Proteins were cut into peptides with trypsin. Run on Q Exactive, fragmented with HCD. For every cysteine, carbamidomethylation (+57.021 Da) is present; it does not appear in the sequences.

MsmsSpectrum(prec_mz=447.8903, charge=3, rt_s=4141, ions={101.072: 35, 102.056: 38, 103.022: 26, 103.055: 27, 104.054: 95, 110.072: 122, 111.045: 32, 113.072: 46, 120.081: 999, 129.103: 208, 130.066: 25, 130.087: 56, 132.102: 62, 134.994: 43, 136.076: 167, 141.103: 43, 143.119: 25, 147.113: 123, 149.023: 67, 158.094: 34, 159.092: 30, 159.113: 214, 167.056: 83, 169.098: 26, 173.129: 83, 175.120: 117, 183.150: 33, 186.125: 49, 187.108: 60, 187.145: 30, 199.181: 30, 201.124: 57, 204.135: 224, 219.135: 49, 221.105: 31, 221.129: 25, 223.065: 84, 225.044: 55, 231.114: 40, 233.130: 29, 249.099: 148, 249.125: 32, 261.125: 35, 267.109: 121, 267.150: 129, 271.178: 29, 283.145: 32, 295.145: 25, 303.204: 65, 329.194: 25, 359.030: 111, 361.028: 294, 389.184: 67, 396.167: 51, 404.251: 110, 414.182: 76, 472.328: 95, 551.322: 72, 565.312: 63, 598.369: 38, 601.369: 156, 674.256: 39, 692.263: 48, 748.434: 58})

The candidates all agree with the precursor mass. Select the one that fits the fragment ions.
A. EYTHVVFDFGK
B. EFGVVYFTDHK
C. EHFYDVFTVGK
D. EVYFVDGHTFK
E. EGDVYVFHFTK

Choose C, EHFYDVFTVGK. b and y ions matched to peaks: 2 for A, 1 for B, 9 for C, 1 for D and 1 for E.

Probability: 0.99
Fragment assignments: a(1) at 102.056 | imm H at 110.072 | imm F at 120.081 | y(1)-H2O at 129.103 | y(1)-NH3 at 130.087 | imm Y at 136.076 | y(1) at 147.113 | internal-TV-CO at 173.129 | y(2)-H2O at 186.125 | y(2)-NH3 at 187.108 | internal-TV at 201.124 | y(2) at 204.135 | internal-FT-CO at 221.129 | internal-FT-H2O at 231.114 | b(2)-H2O at 249.099 | internal-FT at 249.125 | b(2) at 267.109 | y(3) at 303.204 | b(6)++ at 396.167 | y(4) at 404.251 | b(3) at 414.182 | y(5) at 551.322 | b(5)-H2O at 674.256 | b(5) at 692.263